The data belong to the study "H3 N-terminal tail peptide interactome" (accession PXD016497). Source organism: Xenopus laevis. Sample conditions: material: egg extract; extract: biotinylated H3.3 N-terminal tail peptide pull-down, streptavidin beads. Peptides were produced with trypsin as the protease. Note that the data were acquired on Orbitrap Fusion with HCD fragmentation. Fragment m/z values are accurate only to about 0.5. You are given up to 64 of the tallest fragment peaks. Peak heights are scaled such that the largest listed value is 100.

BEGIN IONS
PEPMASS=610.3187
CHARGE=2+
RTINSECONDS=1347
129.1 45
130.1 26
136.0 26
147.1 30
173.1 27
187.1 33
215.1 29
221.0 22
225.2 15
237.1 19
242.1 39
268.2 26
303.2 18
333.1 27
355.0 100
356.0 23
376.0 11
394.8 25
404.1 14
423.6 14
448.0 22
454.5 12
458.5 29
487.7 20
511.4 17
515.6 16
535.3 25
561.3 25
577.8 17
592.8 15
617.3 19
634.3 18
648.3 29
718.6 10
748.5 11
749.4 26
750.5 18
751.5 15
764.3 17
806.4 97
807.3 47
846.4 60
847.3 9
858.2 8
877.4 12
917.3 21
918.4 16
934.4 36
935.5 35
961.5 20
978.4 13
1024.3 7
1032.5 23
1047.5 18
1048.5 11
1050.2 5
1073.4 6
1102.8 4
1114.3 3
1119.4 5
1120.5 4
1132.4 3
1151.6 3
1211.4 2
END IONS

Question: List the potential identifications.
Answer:
- ATLQGTSLDTGR: almost certain

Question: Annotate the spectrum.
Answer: [(173.1, "b2"), (215.1, "y2-NH3"), (268.2, "b3-H2O"), (333.1, "y3"), (561.3, "y5"), (648.3, "y6"), (749.4, "y7"), (806.4, "y8"), (807.3, "y8 iso1"), (934.4, "y9"), (1047.5, "y10"), (1048.5, "y10 iso1")]

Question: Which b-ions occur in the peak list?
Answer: b2.

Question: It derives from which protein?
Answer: Diphthine--ammonia ligase (dph6.L, A0A8J1LEW0), residues 82 to 93 (not unique: other genes encoding it, 1).